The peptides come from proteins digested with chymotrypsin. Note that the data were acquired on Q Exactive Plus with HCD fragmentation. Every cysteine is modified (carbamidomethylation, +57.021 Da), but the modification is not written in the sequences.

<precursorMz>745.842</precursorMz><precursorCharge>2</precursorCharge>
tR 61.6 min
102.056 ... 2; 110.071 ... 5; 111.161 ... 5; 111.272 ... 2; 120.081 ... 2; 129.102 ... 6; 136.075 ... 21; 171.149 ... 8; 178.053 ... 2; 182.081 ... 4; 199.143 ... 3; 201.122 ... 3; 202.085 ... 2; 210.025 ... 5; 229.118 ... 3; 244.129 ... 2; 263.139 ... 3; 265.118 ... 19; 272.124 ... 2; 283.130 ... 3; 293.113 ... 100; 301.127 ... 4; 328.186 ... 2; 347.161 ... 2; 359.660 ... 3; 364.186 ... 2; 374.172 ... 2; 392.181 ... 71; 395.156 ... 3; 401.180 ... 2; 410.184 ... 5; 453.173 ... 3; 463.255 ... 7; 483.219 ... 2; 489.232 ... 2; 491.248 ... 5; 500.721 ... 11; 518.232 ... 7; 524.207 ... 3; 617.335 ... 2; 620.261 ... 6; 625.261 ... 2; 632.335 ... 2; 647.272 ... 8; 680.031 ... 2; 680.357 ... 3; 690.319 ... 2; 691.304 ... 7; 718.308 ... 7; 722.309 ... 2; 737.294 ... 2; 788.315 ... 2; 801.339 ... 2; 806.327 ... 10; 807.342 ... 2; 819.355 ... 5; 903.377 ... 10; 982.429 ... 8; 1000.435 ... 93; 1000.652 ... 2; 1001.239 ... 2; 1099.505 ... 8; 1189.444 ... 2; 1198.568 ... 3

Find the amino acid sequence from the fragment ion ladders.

Precursor m/z = 745.842, charge = 2+, neutral mass = 1489.669 Da.

For the y series, read from the C-terminus and start from water plus a proton (19.018):
y1 182.081: +163.063 = Y
y2 283.130: +101.049 = T
y? 620.261: +337.131 = a gap that this step does not resolve
y? 691.304: +71.043 = A
y? 806.327: +115.023 = tentatively D
y? 903.377: +97.050 = P
y? 1000.435: +97.058 = P
y? 1099.505: +99.070 = V
y? 1198.568: +99.063 = V
From the final y ion to the full peptide (MH+): 292.11 = possibly E + Y

b ions, from the N-terminus, starting at a proton (1.007):
b2 293.113: +292.106 = possibly E + Y
b3 392.181: +99.068 = V
b4 491.248: +99.067 = V

Reading, N- to C-terminus: <292.106>VVPP<115.023>A<337.131>TY (unresolved stretches are given as masses).

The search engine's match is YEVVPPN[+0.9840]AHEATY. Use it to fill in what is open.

Gap 292.106 -> YE (292.106)
Gap 115.023 -> N[+0.9840] (115.027)
Gap 337.131 -> HEA (337.139)
The peptide's calculated mass is 1489.673 Da.

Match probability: 99%
Interpreted peaks:
293.113 → b2
1000.435 → y9
392.181 → b3
136.075 → imm. Y
265.118 → a2
500.721 → y9^2
903.377 → y8
806.327 → y7
1099.505 → y10
171.149 → int. VV-CO
982.429 → y9-H2O
518.232 → int. PPN[+0.9840]AH
463.255 → a4
691.304 → y6
620.261 → y5
491.248 → b4
110.071 → imm. H
182.081 → y1
201.122 → int. EV-CO
229.118 → int. EV
395.156 → y7-NH3^2
453.173 → int. N[+0.9840]AHE
1198.568 → y11
199.143 → int. VV
283.130 → y2
328.186 → int. EVV
102.056 → imm. E
364.186 → a3
374.172 → b3-H2O
788.315 → y7-H2O